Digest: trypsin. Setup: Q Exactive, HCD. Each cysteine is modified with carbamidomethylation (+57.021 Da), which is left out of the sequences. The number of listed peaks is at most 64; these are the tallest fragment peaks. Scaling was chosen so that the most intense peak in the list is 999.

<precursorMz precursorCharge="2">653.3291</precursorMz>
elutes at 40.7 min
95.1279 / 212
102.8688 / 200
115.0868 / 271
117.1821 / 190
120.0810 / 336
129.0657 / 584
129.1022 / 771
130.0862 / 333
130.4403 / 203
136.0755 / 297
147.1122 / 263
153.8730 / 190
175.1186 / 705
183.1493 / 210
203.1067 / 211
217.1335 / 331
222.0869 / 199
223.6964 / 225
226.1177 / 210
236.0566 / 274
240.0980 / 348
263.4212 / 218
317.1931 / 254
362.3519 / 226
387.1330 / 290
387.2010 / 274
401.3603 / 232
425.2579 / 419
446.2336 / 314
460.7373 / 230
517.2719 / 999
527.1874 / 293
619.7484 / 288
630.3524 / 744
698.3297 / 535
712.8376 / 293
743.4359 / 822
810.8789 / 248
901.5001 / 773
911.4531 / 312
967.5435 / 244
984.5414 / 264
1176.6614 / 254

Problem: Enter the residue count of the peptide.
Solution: Residues: 12.

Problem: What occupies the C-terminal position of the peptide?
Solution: Arginine, written R.

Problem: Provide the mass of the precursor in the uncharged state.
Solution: 1304.644 Da, calculated as (m/z − 1.00728) × 2.

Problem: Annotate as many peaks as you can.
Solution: y_1 = 175.1186, y_3 = 317.1931, y_4 = 446.2336, y_5 = 517.2719, y_6 = 630.3524, y_7 = 743.4359, y_9 = 901.5001, y_10-CH4SO = 984.5414, b_2-H2O = 240.0980, b_3-H2O = 387.1330

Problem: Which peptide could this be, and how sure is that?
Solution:
- EQM(+15.99)GTLLAEAAR (confident)

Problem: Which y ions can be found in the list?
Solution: y1, y3, y4, y5, y6, y7 and y9.